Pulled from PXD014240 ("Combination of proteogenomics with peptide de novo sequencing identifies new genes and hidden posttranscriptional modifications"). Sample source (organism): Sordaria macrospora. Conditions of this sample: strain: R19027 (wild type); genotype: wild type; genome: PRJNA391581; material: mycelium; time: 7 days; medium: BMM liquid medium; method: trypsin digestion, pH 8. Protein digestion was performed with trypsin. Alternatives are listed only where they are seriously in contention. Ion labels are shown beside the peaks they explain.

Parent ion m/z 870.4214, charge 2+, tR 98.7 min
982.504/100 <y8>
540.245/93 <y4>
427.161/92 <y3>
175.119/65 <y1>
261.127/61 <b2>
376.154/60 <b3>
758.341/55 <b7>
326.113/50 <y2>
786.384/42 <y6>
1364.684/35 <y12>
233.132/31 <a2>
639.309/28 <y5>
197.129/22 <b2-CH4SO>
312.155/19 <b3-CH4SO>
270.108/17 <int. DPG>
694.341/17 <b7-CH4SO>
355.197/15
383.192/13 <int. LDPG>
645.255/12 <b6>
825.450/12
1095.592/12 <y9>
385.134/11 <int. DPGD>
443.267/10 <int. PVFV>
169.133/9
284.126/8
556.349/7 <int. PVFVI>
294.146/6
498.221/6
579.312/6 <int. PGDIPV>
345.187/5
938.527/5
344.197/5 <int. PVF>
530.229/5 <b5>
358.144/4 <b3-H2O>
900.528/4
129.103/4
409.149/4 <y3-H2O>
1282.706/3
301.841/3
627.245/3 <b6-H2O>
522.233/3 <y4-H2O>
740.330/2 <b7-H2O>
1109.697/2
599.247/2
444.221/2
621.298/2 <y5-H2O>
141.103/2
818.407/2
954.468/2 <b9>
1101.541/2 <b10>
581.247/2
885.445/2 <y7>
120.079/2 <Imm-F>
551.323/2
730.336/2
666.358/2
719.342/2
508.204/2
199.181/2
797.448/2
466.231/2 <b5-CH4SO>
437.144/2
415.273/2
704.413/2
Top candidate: M(ox)LDPGDIPVFVITC(triox)R
Reliability: 90%
Other candidates: none found
PTMs: oxidation on M1 and trioxidation on C14
Calculated mass: 1738.8270 Da
Explained intensity: 89%
Protein: Mitochondrial import inner membrane translocase subunit TIM44 (SMACR_02949, A0A8S9A338)